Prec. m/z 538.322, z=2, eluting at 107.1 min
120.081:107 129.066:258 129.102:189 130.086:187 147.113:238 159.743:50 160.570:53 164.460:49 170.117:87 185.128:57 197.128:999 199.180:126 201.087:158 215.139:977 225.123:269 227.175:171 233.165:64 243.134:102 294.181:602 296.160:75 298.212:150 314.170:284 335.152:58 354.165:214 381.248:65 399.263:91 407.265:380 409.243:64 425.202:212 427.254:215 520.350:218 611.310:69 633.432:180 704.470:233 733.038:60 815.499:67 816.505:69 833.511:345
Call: EIEALLIFK, 99%
Mods: none; Chemical formula: C52H86N10O14; Calculated mass: 1074.6325 Da; Intensity explained: 75%; Bond coverage: 7 of 8; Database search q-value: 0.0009; Protein: ATP synthase epsilon chain, chloroplastic (atpE, A0A2Z6DT52); Residues: 112-120
Fragment matches: 147.113 -> y1 +K; 294.181 -> y2 +F; 407.265 -> y3 +I; 520.350 -> y4 +L; 633.432 -> y5 +L; 704.470 -> y6 +A; 833.511 -> y7 +E; 243.134 -> b2 +EI; 129.102 -> y1-18; 130.086 -> y1-17; 815.499 -> y7-18; 225.123 -> b2-18; 354.165 -> b3-18; 425.202 -> b4-18; 215.139 -> a2; 185.128 -> internal AL; 199.180 -> internal LL-28; 201.087 -> internal EA; 227.175 -> internal LL; 296.160 -> internal IEA-18; 298.212 -> internal ALL; 314.170 -> internal IEA; 427.254 -> internal IEAL; 120.081 -> Imm-F; 816.505 -> y7-18 M+1

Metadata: Derived from Marchantia polymorpha. Digestion enzyme: trypsin. The instrument was Orbitrap Exploris 480, and the fragmentation method was HCD.